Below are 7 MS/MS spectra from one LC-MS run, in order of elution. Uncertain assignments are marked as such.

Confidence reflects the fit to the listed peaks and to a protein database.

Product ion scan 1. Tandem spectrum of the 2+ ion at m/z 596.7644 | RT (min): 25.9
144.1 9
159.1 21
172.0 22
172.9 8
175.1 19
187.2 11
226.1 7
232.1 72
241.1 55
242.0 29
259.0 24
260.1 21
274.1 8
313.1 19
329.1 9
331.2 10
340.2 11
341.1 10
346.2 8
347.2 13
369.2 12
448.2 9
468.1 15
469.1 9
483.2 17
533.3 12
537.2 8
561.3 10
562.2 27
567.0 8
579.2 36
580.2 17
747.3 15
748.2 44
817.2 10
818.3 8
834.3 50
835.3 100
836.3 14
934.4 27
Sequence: NGSVSGENTN(+0.98)GR 0.98
Formula: C44H73N17O22
Calculated mass: 1191.5116 Da
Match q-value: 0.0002
Interpreted peaks: 175.1 y1; 232.1 y2; 347.2 y3; 448.2 y4; 562.2 y5; 346.2 y6(2+); 748.2 y7; 835.3 y8; 934.4 y9; 468.1 y9(2+); 172.0 b2; 259.0 b3; 329.1 y3-H2O; 241.1 b3-H2O; 340.2 b4-H2O; 144.1 a2; 836.3 y8+i

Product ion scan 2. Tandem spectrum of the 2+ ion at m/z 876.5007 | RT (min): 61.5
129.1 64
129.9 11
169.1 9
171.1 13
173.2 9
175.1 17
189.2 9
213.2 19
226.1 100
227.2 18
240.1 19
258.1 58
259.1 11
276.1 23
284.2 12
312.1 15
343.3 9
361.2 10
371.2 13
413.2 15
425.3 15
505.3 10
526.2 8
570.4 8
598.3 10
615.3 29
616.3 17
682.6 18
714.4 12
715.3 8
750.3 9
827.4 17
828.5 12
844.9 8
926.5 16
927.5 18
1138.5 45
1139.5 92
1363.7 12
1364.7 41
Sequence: TSSIPKPDVIVPISE(+14.02)R 0.85
Formula: C78H134N20O25
Calculated mass: 1750.9829 Da
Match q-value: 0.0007
Protein: Uncharacterized protein (SPN3US_0103, G5DEJ6)
Residues: 31-46
Organism: Salmonella phage
Interpreted peaks: 175.1 y1; 615.3 y5; 714.4 y6; 827.4 y7; 926.5 y8; 1138.5 y10; 1363.7 y12; 682.6 y12(2+); 189.2 b2; 276.1 b3; 598.3 y5-NH3; 171.1 b2-H2O; 258.1 b3-H2O; 371.2 b4-H2O; 361.2 a4

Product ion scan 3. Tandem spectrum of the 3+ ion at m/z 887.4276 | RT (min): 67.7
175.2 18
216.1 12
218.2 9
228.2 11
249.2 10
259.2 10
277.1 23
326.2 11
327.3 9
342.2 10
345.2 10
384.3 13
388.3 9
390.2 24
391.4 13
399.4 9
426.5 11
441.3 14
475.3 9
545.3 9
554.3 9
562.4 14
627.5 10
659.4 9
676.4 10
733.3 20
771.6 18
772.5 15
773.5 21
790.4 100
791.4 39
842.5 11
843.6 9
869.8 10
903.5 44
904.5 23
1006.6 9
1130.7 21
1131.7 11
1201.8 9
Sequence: SQQ(+0.98)SGGLGGSGGLGGGSNAGGLLGGNSSGGVR 0.60; alternatively SQQSGGLGGSGGLGGGSN(+0.98)AGGLLGGNSSGGVR 0.15; alternatively SQ(+0.98)QSGGLGGSGGLGGGSNAGGLLGGNSSGGVR 0.05
Too few site-determining ions to place the modification firmly.
Protein: Uncharacterized protein (SPN3US_0078, G5DEH1)
Residues: 107-138
Organism: Salmonella phage
Interpreted peaks, assuming the first: 175.2 y1; 388.3 y4; 475.3 y5; 562.4 y6; 676.4 y7; 733.3 y8; 790.4 y9; 903.5 y10; 1130.7 y13; 1201.8 y14; 216.1 b2; 345.2 b3; 659.4 b7; 773.5 b9; 545.3 y6-NH3; 842.5 b10-H2O; 791.4 y9+i; 904.5 y10+i; 1131.7 y13+i

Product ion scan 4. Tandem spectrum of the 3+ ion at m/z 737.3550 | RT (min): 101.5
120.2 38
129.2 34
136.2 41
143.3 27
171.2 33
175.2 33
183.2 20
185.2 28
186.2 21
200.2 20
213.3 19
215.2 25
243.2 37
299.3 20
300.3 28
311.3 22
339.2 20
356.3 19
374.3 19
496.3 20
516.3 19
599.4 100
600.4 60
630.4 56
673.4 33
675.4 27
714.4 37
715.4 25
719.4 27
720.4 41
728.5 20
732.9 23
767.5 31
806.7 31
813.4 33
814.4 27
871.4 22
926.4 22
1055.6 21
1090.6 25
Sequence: IGQGIEFDYC(+57.02)C(+57.02)VHASLALR selected as M+1 0.80
Interpreted peaks: 175.2 y1; 630.4 y6; 767.5 y7; 675.4 y11(2+); 732.9 y12(2+); 806.7 y13(2+); 171.2 b2; 299.3 b3; 356.3 b4; 339.2 b4-NH3; 728.5 b7-NH3; 143.3 a2; 120.2 imm(F); 136.2 imm(Y)

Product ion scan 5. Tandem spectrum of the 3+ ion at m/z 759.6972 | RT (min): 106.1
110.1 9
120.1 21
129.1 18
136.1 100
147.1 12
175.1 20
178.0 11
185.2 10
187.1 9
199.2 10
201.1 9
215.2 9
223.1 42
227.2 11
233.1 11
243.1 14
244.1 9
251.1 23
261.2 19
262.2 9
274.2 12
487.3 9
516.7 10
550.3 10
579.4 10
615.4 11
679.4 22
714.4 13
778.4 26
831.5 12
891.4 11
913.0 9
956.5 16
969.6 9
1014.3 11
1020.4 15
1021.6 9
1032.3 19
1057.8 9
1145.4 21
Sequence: YSSDYFDQ(+0.98)LHAYAVELINK 0.85
Formula: C105H149N23O34
Calculated mass: 2276.0637 Da
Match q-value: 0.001
Interpreted peaks: 147.1 y1; 261.2 y2; 487.3 y4; 1020.4 y9; 579.4 y10(2+); 913.0 y15(2+); 1014.3 y17(2+); 1057.8 y18(2+); 251.1 b2; 129.1 y1-H2O; 243.1 y2-H2O; 233.1 b2-H2O; 223.1 a2; 831.5 b14(2+) or y14(2+); 110.1 imm(H); 120.1 imm(F); 136.1 imm(Y); 1021.6 y9+i

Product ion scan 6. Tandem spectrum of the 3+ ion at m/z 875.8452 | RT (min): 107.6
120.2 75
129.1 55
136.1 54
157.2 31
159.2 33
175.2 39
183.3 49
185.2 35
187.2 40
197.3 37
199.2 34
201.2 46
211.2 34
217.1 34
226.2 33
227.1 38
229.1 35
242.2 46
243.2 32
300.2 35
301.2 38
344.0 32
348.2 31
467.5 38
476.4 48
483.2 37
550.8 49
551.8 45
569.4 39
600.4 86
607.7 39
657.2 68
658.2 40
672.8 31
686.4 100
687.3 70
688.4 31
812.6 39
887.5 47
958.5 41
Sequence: no peptide assigned

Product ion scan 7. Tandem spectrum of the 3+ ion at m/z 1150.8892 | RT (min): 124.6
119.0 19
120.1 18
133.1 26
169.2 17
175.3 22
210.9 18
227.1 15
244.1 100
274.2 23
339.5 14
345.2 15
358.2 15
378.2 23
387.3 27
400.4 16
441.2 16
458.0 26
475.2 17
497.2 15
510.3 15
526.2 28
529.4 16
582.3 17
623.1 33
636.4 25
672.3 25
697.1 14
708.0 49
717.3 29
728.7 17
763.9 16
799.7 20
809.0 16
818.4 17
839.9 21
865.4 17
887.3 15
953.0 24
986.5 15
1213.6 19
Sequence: no reliable match

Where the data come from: Sample species: Salmonella phage SPN3US. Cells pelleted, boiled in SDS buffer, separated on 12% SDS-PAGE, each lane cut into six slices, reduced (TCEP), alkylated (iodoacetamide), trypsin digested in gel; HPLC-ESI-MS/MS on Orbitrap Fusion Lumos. Sample details: material: cells; medium: M9CA medium with glucose. Proteolysis: trypsin. Recorded on Orbitrap Fusion Lumos. MS2 resolution: low (0.5 m/z tolerance).